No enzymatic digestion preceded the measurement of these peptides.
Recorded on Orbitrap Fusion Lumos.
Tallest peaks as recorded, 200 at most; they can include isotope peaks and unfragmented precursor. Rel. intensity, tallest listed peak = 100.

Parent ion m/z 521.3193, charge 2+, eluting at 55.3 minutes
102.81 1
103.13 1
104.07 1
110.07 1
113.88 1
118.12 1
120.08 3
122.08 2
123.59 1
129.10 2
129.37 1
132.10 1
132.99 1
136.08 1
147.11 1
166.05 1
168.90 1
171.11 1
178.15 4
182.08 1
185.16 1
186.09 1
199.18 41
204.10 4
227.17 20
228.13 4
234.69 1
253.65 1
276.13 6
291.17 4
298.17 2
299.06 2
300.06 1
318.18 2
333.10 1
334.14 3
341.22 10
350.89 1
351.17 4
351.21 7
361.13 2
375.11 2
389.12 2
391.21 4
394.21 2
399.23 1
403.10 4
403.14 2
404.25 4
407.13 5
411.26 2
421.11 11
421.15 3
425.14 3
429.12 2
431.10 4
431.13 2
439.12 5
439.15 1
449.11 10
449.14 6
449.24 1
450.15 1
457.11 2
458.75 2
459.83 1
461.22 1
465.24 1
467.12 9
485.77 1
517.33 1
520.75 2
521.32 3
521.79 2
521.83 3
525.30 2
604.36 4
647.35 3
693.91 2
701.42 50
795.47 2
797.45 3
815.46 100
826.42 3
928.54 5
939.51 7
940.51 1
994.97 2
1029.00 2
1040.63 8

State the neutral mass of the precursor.
Taking the proton mass 1.00728 off the m/z and then multiplying by 2 gives 1040.624 Da.

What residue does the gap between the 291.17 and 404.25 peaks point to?
Spacing 113.08 -> leucine or isoleucine (L/I), residue mass 113.08.

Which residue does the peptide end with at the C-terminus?
K (lysine).

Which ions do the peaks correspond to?
129.10 y1-H2O, 147.11 y1, 171.11 int. IG, 199.18 a2, 227.17 b2, 228.13 int. IN, 291.17 y3, 298.17 int. PSL, 341.22 b3, 351.21 y7²⁺, 399.23 y8-H2O²⁺, 404.25 y4, 411.26 int. PSLI, 517.33 y5, 521.32 precursor²⁺, 525.30 b5, 604.36 y6, 701.42 y7, 797.45 y8-H2O, 815.46 y8, 928.54 y9

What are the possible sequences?
LINPSLIGSK
Probability: 0.99

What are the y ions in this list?
y1, y3, y4, y5, y6, y7, y8 and y9.

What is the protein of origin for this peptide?
Transcription initiation factor TFIID subunit 9 (TAF9, Q16594), residues 213 to 222.

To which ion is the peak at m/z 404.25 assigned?
The signal at m/z 404.25 corresponds to y4, namely the last 4 residues (IGSK), charge 1+.